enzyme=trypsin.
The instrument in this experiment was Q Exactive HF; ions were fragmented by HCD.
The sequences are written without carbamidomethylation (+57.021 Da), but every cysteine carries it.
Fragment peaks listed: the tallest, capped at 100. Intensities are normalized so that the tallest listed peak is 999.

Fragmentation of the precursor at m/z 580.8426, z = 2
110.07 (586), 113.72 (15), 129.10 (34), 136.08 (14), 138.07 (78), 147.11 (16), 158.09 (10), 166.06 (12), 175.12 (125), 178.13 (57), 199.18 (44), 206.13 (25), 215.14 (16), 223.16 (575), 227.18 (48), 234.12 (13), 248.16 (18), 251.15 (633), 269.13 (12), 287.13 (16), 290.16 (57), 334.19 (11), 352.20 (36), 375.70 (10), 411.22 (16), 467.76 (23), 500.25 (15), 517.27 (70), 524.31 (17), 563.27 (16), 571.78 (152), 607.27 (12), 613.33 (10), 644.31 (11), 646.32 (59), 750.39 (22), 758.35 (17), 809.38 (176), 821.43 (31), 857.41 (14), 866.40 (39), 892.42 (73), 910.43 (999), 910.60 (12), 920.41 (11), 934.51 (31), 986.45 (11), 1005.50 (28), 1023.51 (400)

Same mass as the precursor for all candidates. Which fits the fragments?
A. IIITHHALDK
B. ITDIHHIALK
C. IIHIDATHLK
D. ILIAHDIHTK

Answer: D (ILIAHDIHTK). Matching the b and y ions to the spectrum gives 7 for A, 3 for B, 5 for C and 11 for D.

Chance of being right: 99%
Assigned peaks: imm. H at 110.07; b2 at 227.18; a2 at 199.18; y1-H2O at 129.10; y7 at 821.43; y8 at 934.51; y8²⁺ at 467.76; y6 at 750.39; y2 at 248.16; y9²⁺ at 524.31; y1 at 147.11; y7²⁺ at 411.22; y6²⁺ at 375.70; y5 at 613.33
Likely also present: HLTYENVER [z=2] - y1 at 175.12; b2 at 251.15; b3 at 352.20; y4 at 517.27; b5 at 644.31; y5 at 646.32; b6 at 758.35; y6 at 809.38; y7 at 910.43; y8 at 1023.51